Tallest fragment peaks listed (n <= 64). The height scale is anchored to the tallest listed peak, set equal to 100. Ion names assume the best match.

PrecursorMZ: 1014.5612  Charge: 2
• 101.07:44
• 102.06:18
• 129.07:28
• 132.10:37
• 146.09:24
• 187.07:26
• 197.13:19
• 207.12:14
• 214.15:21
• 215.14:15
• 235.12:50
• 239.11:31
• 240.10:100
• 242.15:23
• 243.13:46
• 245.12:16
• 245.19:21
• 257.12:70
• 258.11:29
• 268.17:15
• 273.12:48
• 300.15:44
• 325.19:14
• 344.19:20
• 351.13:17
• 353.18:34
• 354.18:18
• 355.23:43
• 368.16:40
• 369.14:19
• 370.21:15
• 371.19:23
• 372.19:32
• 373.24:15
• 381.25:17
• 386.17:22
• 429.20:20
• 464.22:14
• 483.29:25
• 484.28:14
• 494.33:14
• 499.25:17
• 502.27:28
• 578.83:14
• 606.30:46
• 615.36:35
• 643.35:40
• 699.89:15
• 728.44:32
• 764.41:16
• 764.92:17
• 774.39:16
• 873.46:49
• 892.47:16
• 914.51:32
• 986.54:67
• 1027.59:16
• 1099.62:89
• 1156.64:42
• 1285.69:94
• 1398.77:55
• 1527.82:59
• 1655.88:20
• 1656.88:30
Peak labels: 101.07: immonium Q, 102.06: immonium E, 129.07: internal GA, 132.10: y1, 187.07: internal GE, 197.13: internal VP, 207.12: internal PH-28, 214.15: internal QL-28, 215.14: internal EL-28, 235.12: internal PH, 240.10: internal EQ-18, 242.15: internal QL, 243.13: internal EL, 245.12: a4, 245.19: y2, 257.12: internal QQ, 258.11: internal EQ, 268.17: internal AVP, 273.12: b4, 300.15: internal IGE, 325.19: internal GAVP, 344.19: a5, 353.18: internal LEQ-18, 354.18: b5-18, 355.23: y3-18, 368.16: internal EQQ-18, 370.21: internal QQL, 371.19: internal LEQ, 372.19: b5, 373.24: y3, 381.25: internal PAVL, 386.17: internal EQQ, 429.20: internal GELE, 483.29: y4-18, 484.28: y4-17, 494.33: internal PAVLI, 499.25: internal LEQQ, 502.27: internal PHPAV, 578.83: b13^2, 606.30: b7, 615.36: internal PHPAVL, 643.35: b14^2, 699.89: b15^2, 764.41: b16^2, 764.92: b16^2 iso1, 774.39: b9, 873.46: b10, 892.47: b18^2, 986.54: b11, 1099.62: b12, 1156.64: b13, 1285.69: b14, 1398.77: b15, 1527.82: b16, 1655.88: b17, 1656.88: b17 iso1
Peptide call: GSGAVPHPAVLIGELEQQLL (99%)
Molecular formula: C91H150N24O28
Intensity explained: 91%
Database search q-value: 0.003
Protein: LP03737p1 (zip-RC, J7JVR0)
Species: Drosophila melanogaster
Neutral mass: 2027.108 Da
Order not fixed by the main ion series: G1-A4, P6-H7, P8-A9

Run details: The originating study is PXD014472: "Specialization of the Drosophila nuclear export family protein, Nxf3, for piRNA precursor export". The biological material was derived from Drosophila melanogaster. For digestion, trypsin was used. The measurements used Q Exactive HF as the mass spectrometer and HCD for fragmentation.